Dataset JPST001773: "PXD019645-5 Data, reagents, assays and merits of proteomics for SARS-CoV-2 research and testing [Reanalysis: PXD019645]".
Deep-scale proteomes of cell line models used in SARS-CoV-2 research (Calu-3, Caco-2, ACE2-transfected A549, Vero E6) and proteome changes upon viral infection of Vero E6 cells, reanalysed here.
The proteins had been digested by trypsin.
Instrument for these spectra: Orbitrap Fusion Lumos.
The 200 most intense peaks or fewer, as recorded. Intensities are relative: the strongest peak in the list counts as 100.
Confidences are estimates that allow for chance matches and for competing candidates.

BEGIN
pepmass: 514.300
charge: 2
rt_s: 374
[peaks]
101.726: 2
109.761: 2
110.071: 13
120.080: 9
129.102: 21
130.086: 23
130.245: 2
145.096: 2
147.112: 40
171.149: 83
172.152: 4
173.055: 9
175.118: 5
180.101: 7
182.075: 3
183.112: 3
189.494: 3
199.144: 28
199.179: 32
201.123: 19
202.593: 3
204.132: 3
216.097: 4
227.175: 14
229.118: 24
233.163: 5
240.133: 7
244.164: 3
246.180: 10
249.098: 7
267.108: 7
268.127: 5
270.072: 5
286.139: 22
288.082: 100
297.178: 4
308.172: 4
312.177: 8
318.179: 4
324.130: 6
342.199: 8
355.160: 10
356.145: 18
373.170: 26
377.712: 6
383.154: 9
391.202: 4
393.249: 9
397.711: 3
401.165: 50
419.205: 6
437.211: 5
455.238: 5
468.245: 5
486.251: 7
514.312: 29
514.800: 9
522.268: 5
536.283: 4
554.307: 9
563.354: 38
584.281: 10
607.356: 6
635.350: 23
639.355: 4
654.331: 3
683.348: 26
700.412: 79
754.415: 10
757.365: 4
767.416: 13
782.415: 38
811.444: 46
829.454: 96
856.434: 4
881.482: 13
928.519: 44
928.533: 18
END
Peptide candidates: {"VVEHGLFVK": "99%"}
Intensity explained: 57% | Cleavages seen: 8 of 8 | Precursor neutral mass: 1026.585 Da
Annotated peaks: 147.112 = y1 | 246.180 = y2 | 393.249 = y3 | 563.354 = y5 | 700.412 = y6 | 829.454 = y7 | 928.519 = y8 | 199.144 = b2 | 522.268 = b5 | 635.350 = b6 | 318.179 = b6 2+ | 782.415 = b7 | 881.482 = b8 | 129.102 = y1-H2O | 130.086 = y1-NH3 | 342.199 = y6-NH3 2+ | 811.444 = y7-H2O | 171.149 = a2 | 607.356 = a6 | 201.123 = VE-CO internal | 229.118 = VE internal | 249.098 = EH-H2O internal | 267.108 = EH internal | 308.172 = HGL internal | 324.130 = EHG internal | 437.211 = EHGL internal | 455.238 = HGLF internal | 110.071 = Imm-H | 120.080 = Imm-F | 172.152 = a2 iso1